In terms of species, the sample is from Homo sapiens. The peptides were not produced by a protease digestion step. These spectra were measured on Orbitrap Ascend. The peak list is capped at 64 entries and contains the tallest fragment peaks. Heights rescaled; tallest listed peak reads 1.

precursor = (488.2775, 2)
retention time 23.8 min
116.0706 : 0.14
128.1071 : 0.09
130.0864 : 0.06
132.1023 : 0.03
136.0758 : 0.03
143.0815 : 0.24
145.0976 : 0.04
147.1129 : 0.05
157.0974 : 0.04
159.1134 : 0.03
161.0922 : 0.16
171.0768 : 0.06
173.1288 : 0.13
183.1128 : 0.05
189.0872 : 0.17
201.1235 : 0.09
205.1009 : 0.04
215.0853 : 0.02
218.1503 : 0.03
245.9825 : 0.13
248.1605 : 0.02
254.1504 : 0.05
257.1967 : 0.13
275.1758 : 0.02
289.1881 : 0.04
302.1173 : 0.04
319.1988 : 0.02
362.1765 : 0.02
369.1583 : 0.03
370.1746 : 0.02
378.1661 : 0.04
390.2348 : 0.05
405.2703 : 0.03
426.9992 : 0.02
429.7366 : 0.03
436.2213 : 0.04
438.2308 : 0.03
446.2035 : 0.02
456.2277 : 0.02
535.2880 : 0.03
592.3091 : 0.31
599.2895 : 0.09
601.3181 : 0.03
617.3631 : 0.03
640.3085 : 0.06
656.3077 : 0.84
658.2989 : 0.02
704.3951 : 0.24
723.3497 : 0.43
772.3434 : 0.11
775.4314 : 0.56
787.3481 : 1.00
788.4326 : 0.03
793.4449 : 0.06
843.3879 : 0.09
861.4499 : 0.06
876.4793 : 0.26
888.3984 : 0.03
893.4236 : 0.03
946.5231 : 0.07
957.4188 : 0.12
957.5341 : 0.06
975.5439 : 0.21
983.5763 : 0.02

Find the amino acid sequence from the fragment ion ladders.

With a charge of 2+, the precursor at m/z 488.2775 amounts to 974.540 Da as a neutral molecule.

Start at 19.018 (water plus a proton) and follow the y series from the C-terminus:
y1 147.1129: +128.0951 = K
y2 248.1605: +101.0476 = T
y3 319.1988: +71.0383 = A
y4 390.2348: +71.0360 = A
y6 617.3631: +227.1283 = a gap that fits A + R, or L/I + N, or Q + V (order open)
y7 704.3951: +87.0320 = S
y8 775.4314: +71.0363 = A
y9 876.4793: +101.0479 = T
From the last y ion up to MH+: 99.07 = V

Sequence with mass gaps: VTAS<gap 227.1283>AATK.

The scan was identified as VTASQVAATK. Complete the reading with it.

The gap of 227.1283 is QV, calculated 227.127.
Peptide mass: 974.540 Da (calculated).

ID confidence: firm
Identified fragments:
ion	m/z
y1-NH3	130.0864
y1	147.1129
a2	173.1288
b2-H2O	183.1128
b2	201.1235
y2	248.1605
b3-H2O	254.1504
y3	319.1988
y4	390.2348
y9-H2O²⁺	429.7366
y6	617.3631
y7	704.3951
y8	775.4314
y9	876.4793
precursor	975.5439
Probable co-eluting peptide: STMGYM[Oxidation]AAK, charge 2, m/z 488.22; its peaks: b2 189.0872, y2 218.1503, y3 289.1881, y4 436.2213, y5 599.2895, y6 656.3077, y7 787.3481, y8 888.3984